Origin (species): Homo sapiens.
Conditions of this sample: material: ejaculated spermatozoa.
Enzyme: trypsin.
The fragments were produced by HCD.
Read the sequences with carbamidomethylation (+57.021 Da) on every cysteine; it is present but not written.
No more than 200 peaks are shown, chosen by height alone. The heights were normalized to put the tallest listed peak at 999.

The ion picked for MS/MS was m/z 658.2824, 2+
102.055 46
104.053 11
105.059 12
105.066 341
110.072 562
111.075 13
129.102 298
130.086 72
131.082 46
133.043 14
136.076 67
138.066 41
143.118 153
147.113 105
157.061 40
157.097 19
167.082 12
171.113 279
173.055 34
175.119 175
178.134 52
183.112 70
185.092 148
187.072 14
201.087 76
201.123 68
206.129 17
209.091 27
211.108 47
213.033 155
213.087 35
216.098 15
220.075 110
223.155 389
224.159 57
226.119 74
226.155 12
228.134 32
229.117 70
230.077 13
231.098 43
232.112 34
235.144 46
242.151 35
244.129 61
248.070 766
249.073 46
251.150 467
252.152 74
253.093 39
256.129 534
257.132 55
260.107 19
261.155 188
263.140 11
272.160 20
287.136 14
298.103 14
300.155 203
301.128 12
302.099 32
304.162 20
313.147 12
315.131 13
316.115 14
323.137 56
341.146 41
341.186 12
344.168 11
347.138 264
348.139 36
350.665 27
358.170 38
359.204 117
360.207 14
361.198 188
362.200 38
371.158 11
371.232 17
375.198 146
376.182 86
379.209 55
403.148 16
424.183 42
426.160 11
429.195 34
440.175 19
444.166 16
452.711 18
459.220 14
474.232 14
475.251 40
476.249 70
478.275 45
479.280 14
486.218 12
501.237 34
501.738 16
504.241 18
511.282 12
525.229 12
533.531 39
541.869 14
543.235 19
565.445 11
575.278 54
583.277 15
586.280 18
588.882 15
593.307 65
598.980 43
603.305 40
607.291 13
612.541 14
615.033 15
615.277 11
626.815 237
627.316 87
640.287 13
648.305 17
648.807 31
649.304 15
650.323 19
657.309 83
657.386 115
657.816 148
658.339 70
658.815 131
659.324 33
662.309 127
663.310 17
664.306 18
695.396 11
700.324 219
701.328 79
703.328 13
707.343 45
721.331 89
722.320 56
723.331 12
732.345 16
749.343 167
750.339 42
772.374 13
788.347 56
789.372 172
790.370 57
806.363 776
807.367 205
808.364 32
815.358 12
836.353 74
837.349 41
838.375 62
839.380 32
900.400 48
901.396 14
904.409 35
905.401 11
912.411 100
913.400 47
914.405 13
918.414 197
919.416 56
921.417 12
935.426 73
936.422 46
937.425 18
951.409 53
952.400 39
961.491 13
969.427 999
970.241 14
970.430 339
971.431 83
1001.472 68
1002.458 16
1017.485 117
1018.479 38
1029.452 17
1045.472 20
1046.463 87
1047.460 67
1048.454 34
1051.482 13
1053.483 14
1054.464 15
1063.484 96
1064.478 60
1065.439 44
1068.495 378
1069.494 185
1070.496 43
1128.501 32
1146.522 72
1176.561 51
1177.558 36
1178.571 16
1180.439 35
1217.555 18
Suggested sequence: SCVYGSSAEAER, probability 99%
Mods: only the fixed ones
Molecular formula: C52H82N16O22S
Error: -0.6 ppm
Stretches of unproven order: S1-C2
Annotated peaks: {"969.427": "y9", "806.363": "y8", "248.070": "b2", "1068.495": "y10", "970.430": "y9 M+1", "347.138": "b3", "807.367": "y8 M+1", "1069.494": "y10 M+1", "175.119": "y1", "749.343": "y7", "375.198": "y3", "662.309": "y6", "220.075": "a2", "971.431": "y9 M+2", "136.076": "Y immonium", "788.347": "y8-H2O", "575.278": "y5", "951.409": "y9-H2O", "249.073": "b2 M+1", "102.055": "E immonium", "1070.496": "y10 M+2", "952.400": "y9-NH3", "358.170": "y3-NH3", "348.139": "b3 M+1", "808.364": "y8 M+2", "304.162": "y2", "504.241": "y4", "663.310": "y6 M+1", "133.043": "C(cam) immonium", "287.136": "y2-NH3"}
Looks chimeric with: HLQVDGGMTNNK (2+), giving y1 147.113, b2 251.150, y2 261.155, b3 379.209, y4 476.249, b4 478.275, b5 593.307, y5 607.291, b6 650.323, y6 664.306, b7 707.343, y7 721.331, y8 836.353, y9 935.426, b10 1053.483, y10 1063.484, y11 1176.561